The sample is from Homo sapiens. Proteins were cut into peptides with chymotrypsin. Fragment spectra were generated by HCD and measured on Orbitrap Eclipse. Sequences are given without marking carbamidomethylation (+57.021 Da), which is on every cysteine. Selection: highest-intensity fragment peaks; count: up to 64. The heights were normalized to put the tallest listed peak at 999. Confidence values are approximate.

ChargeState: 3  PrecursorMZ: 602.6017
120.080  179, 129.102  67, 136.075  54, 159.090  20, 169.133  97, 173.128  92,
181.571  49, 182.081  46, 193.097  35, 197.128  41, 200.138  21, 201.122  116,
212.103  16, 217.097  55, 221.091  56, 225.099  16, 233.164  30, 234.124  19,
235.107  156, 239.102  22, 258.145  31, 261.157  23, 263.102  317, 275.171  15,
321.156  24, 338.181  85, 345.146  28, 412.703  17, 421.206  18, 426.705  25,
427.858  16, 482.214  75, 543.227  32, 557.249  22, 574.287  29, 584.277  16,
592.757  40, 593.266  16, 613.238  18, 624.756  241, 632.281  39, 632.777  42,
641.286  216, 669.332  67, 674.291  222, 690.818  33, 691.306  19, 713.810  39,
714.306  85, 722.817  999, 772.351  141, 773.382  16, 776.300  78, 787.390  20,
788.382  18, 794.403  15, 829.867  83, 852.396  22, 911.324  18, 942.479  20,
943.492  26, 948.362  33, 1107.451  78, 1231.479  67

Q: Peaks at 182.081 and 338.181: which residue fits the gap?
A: The residue mass of arginine (R) is 156.101, which matches the gap of 156.100.

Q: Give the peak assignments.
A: 182.081 (y1); 338.181 (y2); 776.300 (y5); 948.362 (y7); 624.756 (y10++); 674.291 (y11++); 722.817 (y12++); 482.214 (y12+++); 772.351 (y13++); 829.867 (y14++); 263.102 (b2); 321.156 (y2-NH3); 1231.479 (y10-NH3); 713.810 (y12-H2O++); 714.306 (y12-NH3++); 235.107 (a2); 169.133 (int. VP-CO); 197.128 (int. VP); 120.080 (immonium F); 136.075 (immonium Y)

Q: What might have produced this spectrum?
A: FDVPVGSRGDCYDRY
Confidence: 0.99